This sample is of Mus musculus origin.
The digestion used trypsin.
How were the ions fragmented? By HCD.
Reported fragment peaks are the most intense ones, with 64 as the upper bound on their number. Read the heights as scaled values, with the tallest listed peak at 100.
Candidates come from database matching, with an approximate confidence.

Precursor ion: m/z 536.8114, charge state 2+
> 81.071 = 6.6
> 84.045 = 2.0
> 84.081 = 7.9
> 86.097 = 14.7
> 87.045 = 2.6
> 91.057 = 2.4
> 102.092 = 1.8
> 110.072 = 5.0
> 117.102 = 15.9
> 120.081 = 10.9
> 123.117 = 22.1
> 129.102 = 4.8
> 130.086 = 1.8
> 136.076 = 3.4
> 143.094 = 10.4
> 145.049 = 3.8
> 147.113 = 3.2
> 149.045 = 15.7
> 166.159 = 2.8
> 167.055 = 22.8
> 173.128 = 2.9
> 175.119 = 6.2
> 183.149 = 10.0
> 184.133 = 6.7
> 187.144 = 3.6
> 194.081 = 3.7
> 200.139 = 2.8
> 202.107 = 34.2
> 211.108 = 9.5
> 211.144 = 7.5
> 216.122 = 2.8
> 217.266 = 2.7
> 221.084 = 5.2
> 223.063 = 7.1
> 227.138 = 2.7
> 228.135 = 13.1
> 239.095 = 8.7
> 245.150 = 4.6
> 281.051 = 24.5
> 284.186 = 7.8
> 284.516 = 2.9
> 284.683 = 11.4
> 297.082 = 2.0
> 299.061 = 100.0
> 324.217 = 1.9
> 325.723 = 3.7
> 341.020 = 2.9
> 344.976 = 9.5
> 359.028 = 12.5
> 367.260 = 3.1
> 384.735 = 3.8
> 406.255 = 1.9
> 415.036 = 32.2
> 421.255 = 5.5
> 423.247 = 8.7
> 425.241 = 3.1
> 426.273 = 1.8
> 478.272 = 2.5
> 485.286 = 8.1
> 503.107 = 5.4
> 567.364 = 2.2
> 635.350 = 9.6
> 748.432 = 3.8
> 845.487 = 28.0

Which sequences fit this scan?
VQPLVDVFR (prob. 0.99)

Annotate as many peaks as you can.
y7 (845.487), imm(L/I) (86.097), b2 (228.135), imm(F) (120.081), y5 (635.350), b2-NH3 (211.108), y7++ (423.247), y1 (175.119), y3 (421.255), y6 (748.432), a2 (200.139), y8-H2O++ (478.272), imm(Q-NH3) (84.045)

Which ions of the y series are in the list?
y1, y3, y5, y6 and y7.